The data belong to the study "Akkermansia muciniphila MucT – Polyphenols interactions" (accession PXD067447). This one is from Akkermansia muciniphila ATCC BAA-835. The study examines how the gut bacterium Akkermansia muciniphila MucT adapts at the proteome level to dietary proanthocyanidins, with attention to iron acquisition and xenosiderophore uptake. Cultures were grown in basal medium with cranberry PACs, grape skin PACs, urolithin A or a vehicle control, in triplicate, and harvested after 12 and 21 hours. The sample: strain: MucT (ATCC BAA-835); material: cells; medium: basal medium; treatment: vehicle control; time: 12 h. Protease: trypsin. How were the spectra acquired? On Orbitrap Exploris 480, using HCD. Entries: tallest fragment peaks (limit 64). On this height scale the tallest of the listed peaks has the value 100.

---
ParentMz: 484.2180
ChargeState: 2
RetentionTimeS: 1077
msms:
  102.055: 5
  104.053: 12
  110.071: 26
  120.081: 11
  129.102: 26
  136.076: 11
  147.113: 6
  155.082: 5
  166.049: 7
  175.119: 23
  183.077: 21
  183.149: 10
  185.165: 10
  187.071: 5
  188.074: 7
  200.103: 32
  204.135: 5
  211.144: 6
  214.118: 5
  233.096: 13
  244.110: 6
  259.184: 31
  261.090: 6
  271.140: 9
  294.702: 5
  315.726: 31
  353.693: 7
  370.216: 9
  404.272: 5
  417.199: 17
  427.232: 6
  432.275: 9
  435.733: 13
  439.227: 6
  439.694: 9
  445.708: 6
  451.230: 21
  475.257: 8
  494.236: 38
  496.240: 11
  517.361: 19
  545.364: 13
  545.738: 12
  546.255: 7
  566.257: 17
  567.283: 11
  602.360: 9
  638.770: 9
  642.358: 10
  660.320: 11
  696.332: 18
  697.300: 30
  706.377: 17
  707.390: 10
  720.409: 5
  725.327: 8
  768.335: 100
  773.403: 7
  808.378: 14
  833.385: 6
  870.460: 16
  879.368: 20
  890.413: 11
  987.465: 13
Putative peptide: AQAMDFER, probability 0.99
Modified residues: none
Formula: C40H62N12O14S
Matched intensity: 35%
Bonds covered: 5 of 7
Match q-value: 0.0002
Organism: Akkermansia muciniphila
Order not shown by the fragments: A1-Q2, F6-E7
Marked peaks: 768.335 is y6 | 200.103 is b2 | 697.300 is y5 | 175.119 is y1 | 451.230 is y3 | 183.077 is b2-NH3 | 879.368 is y7-NH3 | 566.257 is y4 | 104.053 is immonium M | 120.081 is immonium F | 271.140 is b3 | 439.694 is y7-H2O^2 | 102.055 is immonium E